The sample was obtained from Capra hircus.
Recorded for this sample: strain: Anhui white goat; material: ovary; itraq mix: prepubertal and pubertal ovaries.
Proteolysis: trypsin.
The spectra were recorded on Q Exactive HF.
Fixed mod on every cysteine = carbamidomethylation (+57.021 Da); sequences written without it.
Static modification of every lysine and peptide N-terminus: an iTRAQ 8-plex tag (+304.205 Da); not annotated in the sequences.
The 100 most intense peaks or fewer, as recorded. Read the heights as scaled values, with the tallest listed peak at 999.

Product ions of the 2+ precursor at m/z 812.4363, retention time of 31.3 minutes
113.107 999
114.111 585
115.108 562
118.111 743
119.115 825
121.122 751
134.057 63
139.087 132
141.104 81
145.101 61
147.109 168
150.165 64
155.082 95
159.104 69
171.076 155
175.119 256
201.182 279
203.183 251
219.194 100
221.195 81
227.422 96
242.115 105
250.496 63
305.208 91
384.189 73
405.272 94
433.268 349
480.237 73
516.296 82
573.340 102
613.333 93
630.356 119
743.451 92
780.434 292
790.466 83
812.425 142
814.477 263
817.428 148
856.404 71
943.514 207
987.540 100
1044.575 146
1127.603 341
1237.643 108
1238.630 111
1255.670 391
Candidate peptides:
* QM[Oxidation]TEALGPSTIR: very strong
PTMs: oxidation on M2
Matched intensity: 69%
Cleavages seen: 8 of 11
Protein match: Major vault protein (MVP, A0A452DVK6)
Residues: 797-808
Taxon: Capra hircus
Peak labels:
* 113.107 = tag reporter
* 114.111 = tag reporter
* 115.108 = tag reporter
* 118.111 = tag reporter
* 119.115 = tag reporter
* 121.122 = tag reporter
* 175.119 = y1
* 242.115 = internal-GPS
* 405.272 = a1
* 433.268 = b1
* 573.340 = y5
* 613.333 = y6-NH3
* 630.356 = y6
* 743.451 = y7
* 780.434 = prec-CH4SO++
* 814.477 = y8
* 943.514 = y9
* 987.540 = b7-CH4SO
* 1044.575 = y10
* 1127.603 = y11-CH4SO